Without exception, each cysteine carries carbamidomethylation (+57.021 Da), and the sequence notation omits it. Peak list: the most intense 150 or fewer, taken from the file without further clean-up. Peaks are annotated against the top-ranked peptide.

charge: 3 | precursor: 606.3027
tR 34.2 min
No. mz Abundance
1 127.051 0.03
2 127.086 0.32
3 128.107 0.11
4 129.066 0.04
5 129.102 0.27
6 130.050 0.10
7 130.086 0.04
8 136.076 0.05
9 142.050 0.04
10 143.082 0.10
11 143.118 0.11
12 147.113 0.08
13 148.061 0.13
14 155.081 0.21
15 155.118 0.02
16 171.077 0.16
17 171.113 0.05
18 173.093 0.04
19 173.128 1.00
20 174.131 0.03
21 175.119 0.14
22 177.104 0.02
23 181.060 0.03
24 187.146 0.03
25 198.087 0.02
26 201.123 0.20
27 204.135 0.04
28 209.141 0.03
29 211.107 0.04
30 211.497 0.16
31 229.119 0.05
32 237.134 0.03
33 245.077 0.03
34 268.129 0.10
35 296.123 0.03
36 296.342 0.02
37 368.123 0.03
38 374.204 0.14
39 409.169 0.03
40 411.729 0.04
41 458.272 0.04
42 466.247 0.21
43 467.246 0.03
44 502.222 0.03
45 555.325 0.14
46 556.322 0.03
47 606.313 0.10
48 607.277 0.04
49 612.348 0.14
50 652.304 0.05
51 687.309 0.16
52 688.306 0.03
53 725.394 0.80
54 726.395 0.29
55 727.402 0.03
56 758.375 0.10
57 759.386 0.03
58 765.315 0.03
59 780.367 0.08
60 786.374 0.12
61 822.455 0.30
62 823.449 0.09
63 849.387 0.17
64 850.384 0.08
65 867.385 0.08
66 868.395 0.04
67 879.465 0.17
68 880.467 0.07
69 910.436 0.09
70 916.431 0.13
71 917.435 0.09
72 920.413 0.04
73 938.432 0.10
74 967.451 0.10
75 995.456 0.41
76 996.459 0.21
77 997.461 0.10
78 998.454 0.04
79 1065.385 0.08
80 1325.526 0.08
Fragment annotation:
136.076: immonium Y
175.119: y1
411.729: y7^2
725.394: y6
726.395: y6 isotope
727.402: y6 2nd isotope
786.374: b14^2
822.455: y7
849.387: b7-H2O
850.384: b7-H2O isotope
867.385: b7
868.395: b7 isotope
879.465: y8
880.467: y8 isotope
920.413: b8-H2O
938.432: b8
967.451: a9
995.456: b9
996.459: b9 isotope
997.461: b9 2nd isotope
Sequences that fit:
1) EFVYQEAAGPHQTLAR	0.85
Chemical formula: C81H121N23O25; Explained intensity: 37%; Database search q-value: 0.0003; Organism: Homo sapiens; Neutral mass: 1815.886 Da; Residues whose order the peaks leave open: E1-A7, H11-L14

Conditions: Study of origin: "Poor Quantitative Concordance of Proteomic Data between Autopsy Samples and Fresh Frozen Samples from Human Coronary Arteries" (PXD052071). organism=Homo sapiens. The sample: material: left anterior descending coronary artery, distal segment. Cleavage enzyme: trypsin. Instrument: Q Exactive HF (fragmentation by HCD).